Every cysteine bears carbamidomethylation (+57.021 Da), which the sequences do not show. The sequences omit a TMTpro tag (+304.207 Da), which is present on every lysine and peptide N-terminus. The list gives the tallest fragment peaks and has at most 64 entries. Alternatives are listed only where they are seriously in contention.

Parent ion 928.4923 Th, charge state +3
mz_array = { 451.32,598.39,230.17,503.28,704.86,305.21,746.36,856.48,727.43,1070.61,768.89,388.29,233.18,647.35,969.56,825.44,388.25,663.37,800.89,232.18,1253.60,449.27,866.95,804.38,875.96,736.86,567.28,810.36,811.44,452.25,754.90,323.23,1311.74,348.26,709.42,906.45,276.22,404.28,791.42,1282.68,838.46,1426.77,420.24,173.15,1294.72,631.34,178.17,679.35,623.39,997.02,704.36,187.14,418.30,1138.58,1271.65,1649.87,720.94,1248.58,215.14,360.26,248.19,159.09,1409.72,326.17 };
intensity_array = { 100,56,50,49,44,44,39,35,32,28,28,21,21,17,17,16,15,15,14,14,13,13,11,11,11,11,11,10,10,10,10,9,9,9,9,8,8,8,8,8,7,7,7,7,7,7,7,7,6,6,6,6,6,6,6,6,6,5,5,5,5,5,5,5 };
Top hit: M[Oxidation]DQDKDDQITLEEFK
Assignment confidence: firm
Modifications: oxidation on M1
Matched intensity: 54%
Bond coverage: 12 of 14
Source protein: Hippocalcin-like protein 4 (Hpcal4, P35332)
Position in protein: 158-172
Species: Rattus norvegicus
Order not fixed by the main ion series: Q3-D4, K5-D6
Fragment ions:
  305.21 whole tag
  451.32 y1
  452.25 b1
  503.28 b2-64
  567.28 b2
  598.39 y2
  631.34 b3-64
  663.37 int DKD
  679.35 b6^2+
  709.42 y3-18
  727.43 y3
  736.86 b7^2+
  746.36 b4-64
  791.42 int DQDK
  800.89 b8^2+
  810.36 b4
  838.46 y4-18
  856.48 y4
  969.56 y5
  1070.61 y6
  1294.72 y8-17
  1311.74 y8
  1426.77 y9
  1649.87 b9-64

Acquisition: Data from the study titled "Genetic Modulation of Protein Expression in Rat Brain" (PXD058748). Sample organism: Rattus norvegicus. Conditions of this sample: material: whole brain. The proteins had been digested by trypsin. Acquisition details: instrument Orbitrap Fusion, fragmentation HCD.